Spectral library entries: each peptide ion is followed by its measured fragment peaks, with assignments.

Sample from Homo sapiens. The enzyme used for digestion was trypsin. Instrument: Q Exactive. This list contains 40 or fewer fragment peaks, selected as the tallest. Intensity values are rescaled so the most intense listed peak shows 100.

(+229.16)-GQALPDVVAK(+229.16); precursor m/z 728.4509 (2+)
173.150 = 5%,
176.160 = 5%,
186.153 = 3%,
188.159 = 6%,
213.087 = 13% internal-PD,
230.170 = 74% intact tag,
259.195 = 5% a1,
284.162 = 2%,
287.192 = 19% b1,
304.219 = 5%,
312.155 = 16% internal-PDV,
376.276 = 43% y1,
387.256 = 18% a2,
411.225 = 5% internal-PDVV,
415.250 = 52% b2,
447.313 = 51% y2,
458.292 = 42% a3,
473.332 = 2%,
482.262 = 3% internal-PDVVA,
485.291 = 3%,
486.288 = 100% b3,
546.383 = 24% y3,
571.377 = 34% a4,
599.372 = 81% b4,
645.450 = 40% y4,
700.401 = 4%,
702.425 = 3%,
760.478 = 6% y5,
811.451 = 41% b6,
839.500 = 2%,
857.530 = 73% y6,
910.517 = 17% b7,
970.612 = 10% y7,
1009.588 = 13% b8,
1041.644 = 7% y8,
1080.630 = 7% b9,
1226.725 = 5%,
1280.738 = 2%,
1297.761 = 10%,
1437.886 = 2%
Probability: 99%